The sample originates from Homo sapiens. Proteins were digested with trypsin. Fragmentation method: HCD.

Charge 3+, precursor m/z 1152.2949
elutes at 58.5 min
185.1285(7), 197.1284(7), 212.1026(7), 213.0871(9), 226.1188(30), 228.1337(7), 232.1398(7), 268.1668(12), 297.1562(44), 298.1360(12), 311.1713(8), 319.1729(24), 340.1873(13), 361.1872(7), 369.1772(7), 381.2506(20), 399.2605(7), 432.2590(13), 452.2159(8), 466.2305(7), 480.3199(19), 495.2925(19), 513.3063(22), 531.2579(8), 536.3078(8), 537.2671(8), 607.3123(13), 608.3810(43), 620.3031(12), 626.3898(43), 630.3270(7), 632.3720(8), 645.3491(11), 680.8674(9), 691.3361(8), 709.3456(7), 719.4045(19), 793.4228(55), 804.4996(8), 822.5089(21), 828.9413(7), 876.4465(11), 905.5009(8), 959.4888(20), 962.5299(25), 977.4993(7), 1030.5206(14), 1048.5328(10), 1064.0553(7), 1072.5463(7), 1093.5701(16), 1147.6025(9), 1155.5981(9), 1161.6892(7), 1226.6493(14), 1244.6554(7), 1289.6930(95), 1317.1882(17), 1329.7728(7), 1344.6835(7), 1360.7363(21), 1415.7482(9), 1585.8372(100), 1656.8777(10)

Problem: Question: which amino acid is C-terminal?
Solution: Arginine (R)

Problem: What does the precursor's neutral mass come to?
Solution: 3453.863 Da = 3 × (m/z − 1.00728).

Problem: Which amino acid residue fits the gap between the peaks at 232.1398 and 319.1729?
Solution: The difference is 87.0331, which corresponds to serine (S), residue mass 87.0320.

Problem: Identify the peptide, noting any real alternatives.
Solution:
1. AIVQTLPVPLEPAPEAATAPQAPVMGSVSSLISGR [near certain, 99%]

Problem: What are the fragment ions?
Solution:
b2	185.13
internal PV	197.13
internal PQ	226.12
internal VQ	228.13
y2	232.14
internal APV	268.17
internal APQ	297.16
y3	319.17
internal PLE	340.19
internal APEA	369.18
y4	432.26
internal PAPEA	466.23
b5-H2O	495.29
b5	513.31
internal PVPLE	536.31
internal PAPEAA	537.27
b6-H2O	608.38
b6	626.39
y6	632.37
y13 2+	645.35
y14 2+	680.87
y7	719.40
y16 2+	793.42
b8-H2O	804.50
b8	822.51
y17 2+	828.94
y9	905.50
y10	962.53
y11	1093.57
y24 2+	1147.60
b11	1161.69
y13	1289.69
y27 2+	1317.19
b13	1329.77
y14	1360.74
y16	1585.84
y17	1656.88

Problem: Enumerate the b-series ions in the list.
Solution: b2, b5, b6, b8, b11 and b13.

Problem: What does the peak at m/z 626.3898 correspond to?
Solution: Identity of m/z 626.3898: b6 - the first 6 residues (AIVQTL), charge 1+.

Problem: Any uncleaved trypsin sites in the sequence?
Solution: Zero.

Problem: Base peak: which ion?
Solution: The annotation at m/z 1585.8372 is y16, which stands for the last 16 residues (PQAPVMGSVSSLISGR), charge 1+.